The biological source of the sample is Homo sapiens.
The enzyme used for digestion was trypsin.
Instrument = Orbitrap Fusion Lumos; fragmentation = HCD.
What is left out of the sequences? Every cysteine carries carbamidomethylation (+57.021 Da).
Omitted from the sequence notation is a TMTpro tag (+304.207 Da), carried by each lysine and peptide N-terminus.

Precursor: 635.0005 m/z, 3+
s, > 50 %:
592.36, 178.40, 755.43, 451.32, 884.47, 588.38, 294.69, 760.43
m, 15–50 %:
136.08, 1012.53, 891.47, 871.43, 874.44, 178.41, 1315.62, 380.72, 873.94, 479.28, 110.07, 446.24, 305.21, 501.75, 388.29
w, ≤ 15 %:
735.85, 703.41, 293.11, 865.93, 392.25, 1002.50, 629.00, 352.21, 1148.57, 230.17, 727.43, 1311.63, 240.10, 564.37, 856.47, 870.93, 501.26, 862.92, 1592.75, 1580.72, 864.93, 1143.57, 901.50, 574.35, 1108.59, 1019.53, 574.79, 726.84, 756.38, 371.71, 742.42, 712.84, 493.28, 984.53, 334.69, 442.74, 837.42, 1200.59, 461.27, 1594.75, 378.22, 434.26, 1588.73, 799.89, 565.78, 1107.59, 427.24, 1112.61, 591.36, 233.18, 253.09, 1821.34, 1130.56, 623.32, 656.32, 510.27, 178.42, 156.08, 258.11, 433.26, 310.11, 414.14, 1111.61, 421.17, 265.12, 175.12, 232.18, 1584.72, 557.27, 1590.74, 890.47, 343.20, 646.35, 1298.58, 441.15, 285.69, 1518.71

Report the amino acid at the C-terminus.
Residue: lysine (K).

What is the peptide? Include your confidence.
SSLYEQMGDHK (99%)

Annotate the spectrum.
110.07 immonium H, 136.08 immonium Y, 240.10 int EQ-18, 253.09 int DH, 258.11 int EQ, 265.12 int YE-28, 293.11 int YE, 294.69 y2^2, 305.21 tag ion, 310.11 int GDH, 343.20 y3-18^2, 352.21 y3^2, 371.71 y4-18^2, 380.72 y4^2, 392.25 b1, 421.17 int YEQ, 441.15 int MGDH, 446.24 y5^2, 451.32 y1, 461.27 b2-18, 479.28 b2, 501.26 y6-18^2, 501.75 y6-17^2, 510.27 y6^2, 564.37 a3, 565.78 y7-18^2, 574.35 b3-18, 574.79 y7^2, 588.38 y2, 592.36 b3, 629.00 p-18^3, 656.32 y8^2, 703.41 y3, 726.84 b10^2, 727.43 a4, 742.42 y4-18, 755.43 b4, 756.38 y10^2, 760.43 y4, 856.47 a5, 874.44 y5-17, 884.47 b5, 891.47 y5, 984.53 a6, 1002.50 y6-17, 1012.53 b6, 1019.53 y6, 1130.56 y7-18, 1143.57 b7, 1148.57 y7, 1200.59 b8, 1311.63 y8, 1315.62 b9

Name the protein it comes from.
General transcription factor 3C polypeptide 3 (GTF3C3, Q9Y5Q9), residues 258 to 268.